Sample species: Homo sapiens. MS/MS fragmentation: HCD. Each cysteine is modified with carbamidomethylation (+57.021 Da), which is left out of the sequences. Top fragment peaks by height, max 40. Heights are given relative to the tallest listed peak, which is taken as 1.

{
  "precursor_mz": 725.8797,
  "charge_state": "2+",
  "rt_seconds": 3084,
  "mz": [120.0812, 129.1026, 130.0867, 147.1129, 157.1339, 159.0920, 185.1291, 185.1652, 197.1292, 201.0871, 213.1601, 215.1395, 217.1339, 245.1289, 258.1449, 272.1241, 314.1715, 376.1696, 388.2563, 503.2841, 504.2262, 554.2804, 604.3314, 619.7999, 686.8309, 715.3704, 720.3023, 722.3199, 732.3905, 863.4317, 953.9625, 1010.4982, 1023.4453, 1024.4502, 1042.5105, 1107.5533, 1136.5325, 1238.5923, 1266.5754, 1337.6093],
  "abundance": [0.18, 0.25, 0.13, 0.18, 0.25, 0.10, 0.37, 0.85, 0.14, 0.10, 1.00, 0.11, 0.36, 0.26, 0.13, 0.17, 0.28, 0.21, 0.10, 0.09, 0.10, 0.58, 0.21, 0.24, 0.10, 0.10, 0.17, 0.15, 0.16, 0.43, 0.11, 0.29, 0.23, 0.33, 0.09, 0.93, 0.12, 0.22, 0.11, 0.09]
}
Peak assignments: 147.1129 y1 +K | 388.2563 y3 +LQ | 503.2841 y4 +D | 604.3314 y5 +T | 732.3905 y6 +Q | 863.4317 y7 +M | 1010.4982 y8 +F | 1107.5533 y9 +P | 554.2804 y9 2+ | 1238.5923 y10 +M | 619.7999 y10 2+ | 213.1601 b2 +LV | 129.1026 y1-H2O | 130.0867 y1-NH3 | 258.1449 y2-NH3 | 715.3704 y6-NH3 | 185.1652 a2 | 217.1339 int(PF-CO) | 245.1289 int(PF) | 376.1696 int(MPF) | 504.2262 int(PFMQ) | 720.3023 int(PFMQTD) | 120.0812 immonium F
What it could be:
1. LVMPFMQTDLQK, probability 99%
Modifications: none
Chemical formula: C65H107N15O18S2
Calculated monoisotopic mass: 1449.7360 Da
Precursor mass error: +6.1 ppm
Precursor neutral mass: 1449.745 Da